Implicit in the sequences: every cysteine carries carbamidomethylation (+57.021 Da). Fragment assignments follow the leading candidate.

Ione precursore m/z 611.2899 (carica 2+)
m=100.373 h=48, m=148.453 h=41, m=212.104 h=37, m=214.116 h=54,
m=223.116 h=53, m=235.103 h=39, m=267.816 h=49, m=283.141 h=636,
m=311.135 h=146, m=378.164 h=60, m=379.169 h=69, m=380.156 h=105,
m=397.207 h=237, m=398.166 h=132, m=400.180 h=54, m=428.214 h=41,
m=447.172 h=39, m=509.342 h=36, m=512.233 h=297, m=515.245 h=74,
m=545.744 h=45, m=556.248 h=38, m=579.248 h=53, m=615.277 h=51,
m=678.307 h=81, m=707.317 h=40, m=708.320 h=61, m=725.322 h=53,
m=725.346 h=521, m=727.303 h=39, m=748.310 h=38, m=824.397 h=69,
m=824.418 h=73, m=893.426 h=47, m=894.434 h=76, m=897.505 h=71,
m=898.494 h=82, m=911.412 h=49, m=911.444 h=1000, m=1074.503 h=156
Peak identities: 397.207 (y3 +YSK), 512.233 (y4 +D), 725.346 (y6 +NV), 824.418 (y7 +V), 911.444 (y8 +S), 1074.503 (y9 +Y), 311.135 (b2 +FY), 398.166 (b3 +S), 708.320 (y6-NH3), 893.426 (y8-H2O), 380.156 (b3-H2O), 283.141 (a2), 214.116 (int. VN), 378.164 (int. VDY), 428.214 (int. VNVD)
First choice: FYSVNVDYSK, 99%
PTMs: none; Molecular formula: C57H80N12O18; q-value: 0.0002; Neutral mass: 1220.565 Da

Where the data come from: Species of origin: Homo sapiens. The study asks which C-terminal tail residues of glucagon-family class B1 GPCRs (GCGR, GIPR, GLP-1R) become phosphorylated after agonist stimulation. In this bottom-up dataset, HEK293-derived cells transiently expressing FLAG-tagged GCGR or GIPR were stimulated for 10 min with 1 µM native peptide agonist or DMSO vehicle. In a further GCGR experiment, cells were treated with a biotinylated agonist or antagonist and the receptor was enriched on streptavidin. Receptors were immunoprecipitated or enriched and digested with trypsin for phosphopeptide quantification. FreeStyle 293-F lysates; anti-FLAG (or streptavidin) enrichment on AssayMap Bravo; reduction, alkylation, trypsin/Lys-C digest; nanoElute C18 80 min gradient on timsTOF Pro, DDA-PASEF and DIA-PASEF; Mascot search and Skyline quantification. Proteins were cut into peptides with trypsin.